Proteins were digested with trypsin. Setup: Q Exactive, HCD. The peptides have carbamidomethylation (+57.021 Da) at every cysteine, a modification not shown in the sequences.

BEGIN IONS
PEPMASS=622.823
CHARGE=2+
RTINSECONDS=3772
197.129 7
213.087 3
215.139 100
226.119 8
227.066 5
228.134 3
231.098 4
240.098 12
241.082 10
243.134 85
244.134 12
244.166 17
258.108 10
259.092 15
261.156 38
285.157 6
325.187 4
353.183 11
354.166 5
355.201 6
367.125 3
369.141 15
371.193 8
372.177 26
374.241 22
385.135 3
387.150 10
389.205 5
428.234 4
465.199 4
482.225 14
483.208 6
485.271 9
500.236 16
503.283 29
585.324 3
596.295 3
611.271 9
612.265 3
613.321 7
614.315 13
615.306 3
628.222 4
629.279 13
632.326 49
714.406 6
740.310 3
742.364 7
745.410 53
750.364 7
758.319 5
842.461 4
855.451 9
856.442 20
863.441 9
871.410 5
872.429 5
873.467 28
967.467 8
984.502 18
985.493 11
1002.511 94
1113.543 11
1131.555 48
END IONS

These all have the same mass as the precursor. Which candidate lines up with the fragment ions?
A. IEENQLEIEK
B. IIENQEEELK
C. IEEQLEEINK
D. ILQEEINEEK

Answer: C, IEEQLEEINK.

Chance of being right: 99%
Peak annotations:
261.156 y2+
374.241 y3+
503.283 y4+
632.326 y5+
745.410 y6+
873.467 y7+
1002.511 y8+
1131.555 y9+
243.134 b2+
372.177 b3+
500.236 b4+
613.321 b5+
742.364 b6+
871.410 b7+
485.271 y4-H2O+
855.451 y7-H2O+
856.442 y7-NH3+
428.234 y7-H2O++
985.493 y8-NH3+
1113.543 y9-H2O+
354.166 b3-H2O+
482.225 b4-H2O+
483.208 b4-NH3+
596.295 b5-NH3+
967.467 b8-NH3+
215.139 a2+
585.324 a5+
614.315 p-NH3++
228.134 int(IN)
231.098 int(EE-CO)
240.098 int(EQ-H2O)
241.082 int(EE-H2O)
258.108 int(EQ)
259.092 int(EE)
353.183 int(EQL-H2O)
369.141 int(EEQ-H2O)
371.193 int(EQL)
387.150 int(EEQ)